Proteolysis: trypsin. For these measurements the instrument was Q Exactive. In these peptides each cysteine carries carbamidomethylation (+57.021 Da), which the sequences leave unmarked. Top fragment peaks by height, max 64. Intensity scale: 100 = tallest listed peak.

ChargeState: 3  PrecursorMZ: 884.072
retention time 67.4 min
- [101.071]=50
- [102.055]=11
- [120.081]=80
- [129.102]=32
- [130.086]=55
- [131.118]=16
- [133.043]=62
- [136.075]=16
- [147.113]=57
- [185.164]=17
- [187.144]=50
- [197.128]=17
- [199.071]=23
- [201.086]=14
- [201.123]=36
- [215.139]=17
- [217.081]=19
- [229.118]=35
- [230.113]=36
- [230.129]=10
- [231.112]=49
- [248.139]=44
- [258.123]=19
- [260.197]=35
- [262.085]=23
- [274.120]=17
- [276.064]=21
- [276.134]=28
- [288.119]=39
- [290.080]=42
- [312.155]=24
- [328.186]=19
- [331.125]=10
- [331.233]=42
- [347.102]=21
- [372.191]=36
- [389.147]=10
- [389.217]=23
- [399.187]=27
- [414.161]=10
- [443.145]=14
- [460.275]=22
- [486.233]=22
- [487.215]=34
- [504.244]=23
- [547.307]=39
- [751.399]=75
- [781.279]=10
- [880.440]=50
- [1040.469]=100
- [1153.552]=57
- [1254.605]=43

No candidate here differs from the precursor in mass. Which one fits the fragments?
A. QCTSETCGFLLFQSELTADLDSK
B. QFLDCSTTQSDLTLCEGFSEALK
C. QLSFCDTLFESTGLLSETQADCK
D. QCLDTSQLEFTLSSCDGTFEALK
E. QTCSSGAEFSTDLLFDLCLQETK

B, that is, QFLDCSTTQSDLTLCEGFSEALK.

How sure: almost certain
Fragment annotation: 101.071 -> a1, 102.055 -> imm E, 120.081 -> imm F, 129.102 -> y1-H2O, 130.086 -> y1-NH3, 133.043 -> imm C(cam), 147.113 -> y1, 187.144 -> internal LT-CO, 197.128 -> internal LT-H2O, 199.071 -> internal SE-H2O, 201.086 -> internal EA, 201.123 -> internal LD-CO, 215.139 -> internal LT, 217.081 -> internal SE, 229.118 -> internal LD, 230.113 -> internal TQ, 248.139 -> a2, 258.123 -> b2-H2O, 260.197 -> y2, 262.085 -> internal CE-CO, 274.120 -> internal LC, 276.064 -> internal DC, 276.134 -> b2, 288.119 -> internal SEA, 290.080 -> internal CE, 331.125 -> internal QSD, 331.233 -> y3, 347.102 -> internal CEG, 372.191 -> b3-NH3, 389.147 -> internal LDC, 389.217 -> b3, 460.275 -> y4, 486.233 -> b4-H2O, 487.215 -> b4-NH3, 504.244 -> b4, 547.307 -> y5, 751.399 -> y7, 880.440 -> y8, 1040.469 -> y9, 1153.552 -> y10, 1254.605 -> y11